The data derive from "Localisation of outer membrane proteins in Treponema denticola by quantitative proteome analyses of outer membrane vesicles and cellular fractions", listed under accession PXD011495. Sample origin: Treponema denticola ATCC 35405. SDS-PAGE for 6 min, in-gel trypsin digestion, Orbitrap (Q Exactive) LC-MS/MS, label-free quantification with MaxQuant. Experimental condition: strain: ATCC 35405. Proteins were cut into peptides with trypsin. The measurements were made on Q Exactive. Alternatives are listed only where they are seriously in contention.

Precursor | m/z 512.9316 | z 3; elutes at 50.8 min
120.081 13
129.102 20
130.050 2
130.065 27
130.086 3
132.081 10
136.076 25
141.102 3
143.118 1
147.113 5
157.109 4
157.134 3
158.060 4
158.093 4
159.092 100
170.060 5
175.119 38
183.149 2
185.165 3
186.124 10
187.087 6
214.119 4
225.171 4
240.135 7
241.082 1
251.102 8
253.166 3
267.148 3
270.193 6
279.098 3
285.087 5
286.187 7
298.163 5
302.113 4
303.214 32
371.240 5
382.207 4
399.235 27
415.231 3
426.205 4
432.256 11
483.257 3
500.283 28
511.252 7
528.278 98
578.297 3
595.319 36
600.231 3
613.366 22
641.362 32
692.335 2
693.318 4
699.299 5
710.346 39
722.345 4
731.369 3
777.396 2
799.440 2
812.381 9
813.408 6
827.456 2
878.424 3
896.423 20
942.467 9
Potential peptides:
1. RLEEIWDYEKR	confident
Chemical formula: C69H105N19O21; Theoretical neutral mass: 1535.7732 Da; Error: -0.2 ppm; Explained intensity: 76%; Cleavages seen: 9 of 10; Organism: Treponema denticola
Assignments:
- y1, 175.119
- y2, 303.214
- y3, 432.256
- y4, 595.319
- y4++, 298.163
- y5, 710.346
- y6, 896.423
- b2, 270.193
- b3, 399.235
- b4, 528.278
- b5, 641.362
- b7, 942.467
- y1-H2O, 157.109
- y1-NH3, 158.093
- y2-NH3, 286.187
- y3-NH3, 415.231
- y4-NH3, 578.297
- y5-H2O, 692.335
- y5-NH3, 693.318
- b2-NH3, 253.166
- b3-NH3, 382.207
- b4-NH3, 511.252
- a3, 371.240
- a4, 500.283
- a5, 613.366
- int DY-CO, 251.102
- int DY, 279.098
- int WD, 302.113
- imm(Y), 136.076
- imm(W), 159.092